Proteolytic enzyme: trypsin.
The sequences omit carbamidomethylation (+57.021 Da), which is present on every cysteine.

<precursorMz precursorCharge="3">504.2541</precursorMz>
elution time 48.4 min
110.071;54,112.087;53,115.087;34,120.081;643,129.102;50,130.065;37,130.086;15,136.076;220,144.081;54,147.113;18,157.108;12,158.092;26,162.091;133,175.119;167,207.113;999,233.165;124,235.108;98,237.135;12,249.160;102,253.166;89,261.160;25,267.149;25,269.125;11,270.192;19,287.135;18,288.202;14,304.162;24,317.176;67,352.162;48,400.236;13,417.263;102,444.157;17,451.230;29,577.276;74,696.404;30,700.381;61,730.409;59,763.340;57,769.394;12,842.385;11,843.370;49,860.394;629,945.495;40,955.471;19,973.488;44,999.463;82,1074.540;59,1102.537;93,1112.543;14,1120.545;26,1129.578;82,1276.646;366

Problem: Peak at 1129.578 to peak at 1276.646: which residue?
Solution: The residue matching the gap of 147.068 is phenylalanine (F), residue mass 147.068.

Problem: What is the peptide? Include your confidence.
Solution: SFFLRPGECLER
Certainty: secure, 99%
Competing matches: n/a

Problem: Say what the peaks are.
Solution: 175.119 = y1, 304.162 = y2, 577.276 = y4, 763.340 = y6, 860.394 = y7, 1129.578 = y9, 1276.646 = y10, 235.108 = b2, 157.108 = y1-H2O, 158.092 = y1-NH3, 287.135 = y2-NH3, 842.385 = y7-H2O, 843.370 = y7-NH3, 999.463 = y8-NH3, 1112.543 = y9-NH3, 317.176 = b5-H2O 2+, 730.409 = b6-H2O, 207.113 = a2, 233.165 = FL-CO internal, 261.160 = FL internal, 270.192 = LR internal, 417.263 = FLR internal, 444.157 = PGEC internal, 112.087 = imm. R-NH3, 120.081 = imm. F

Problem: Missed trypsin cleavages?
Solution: No.

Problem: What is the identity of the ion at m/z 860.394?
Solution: m/z 860.394 = y7; the last 7 residues (PGECLER), charge 1+.